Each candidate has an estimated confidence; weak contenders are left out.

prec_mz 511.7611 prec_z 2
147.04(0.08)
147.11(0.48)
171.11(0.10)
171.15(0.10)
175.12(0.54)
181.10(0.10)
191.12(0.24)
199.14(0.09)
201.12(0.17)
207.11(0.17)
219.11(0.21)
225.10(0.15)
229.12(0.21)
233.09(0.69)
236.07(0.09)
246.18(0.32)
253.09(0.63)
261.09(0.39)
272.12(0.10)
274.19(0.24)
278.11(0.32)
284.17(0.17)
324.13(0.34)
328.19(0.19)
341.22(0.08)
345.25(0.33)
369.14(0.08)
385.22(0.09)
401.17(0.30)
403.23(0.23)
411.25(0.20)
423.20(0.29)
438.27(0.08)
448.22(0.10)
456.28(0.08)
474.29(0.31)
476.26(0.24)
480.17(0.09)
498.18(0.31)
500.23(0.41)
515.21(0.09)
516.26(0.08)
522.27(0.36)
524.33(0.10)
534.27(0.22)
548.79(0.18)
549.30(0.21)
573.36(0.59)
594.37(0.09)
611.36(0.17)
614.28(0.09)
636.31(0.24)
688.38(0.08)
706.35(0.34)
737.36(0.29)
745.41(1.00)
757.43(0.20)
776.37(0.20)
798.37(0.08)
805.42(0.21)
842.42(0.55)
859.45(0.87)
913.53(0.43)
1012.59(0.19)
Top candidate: YNGDVEVVK
Est. probability: 99%
Runners-up: none found
PTMs: none
Calculated mass: 1021.5080 Da
Explained intensity: 36%
Backbone bonds with an ion: 8 of 8
Explained peaks:
y7	745.41
y8	859.45
y5	573.36
y8-NH3	842.42
y1	147.11
b2-NH3	261.09
y3	345.25
y2	246.18
b2	278.11
y4	474.29
int. GDVE	401.17
int. VEV	328.19
int. GDV	272.12
y4-H2O	456.28
y6	688.38
Another precursor seems to contribute: KQQMLENQMEVR [z=3] - y1 175.12, y2 274.19, b3 385.22, y3 403.23, b4 516.26, y4 534.27, y6 776.37

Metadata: Sample species: Rattus norvegicus. The sample: material: beta cell line (insulinoma cells); extract: anti-FLAG co-immunoprecipitate, on-bead tryptic digest. The sample was digested using trypsin. For these measurements the instrument was Q Exactive and fragmentation was done by HCD.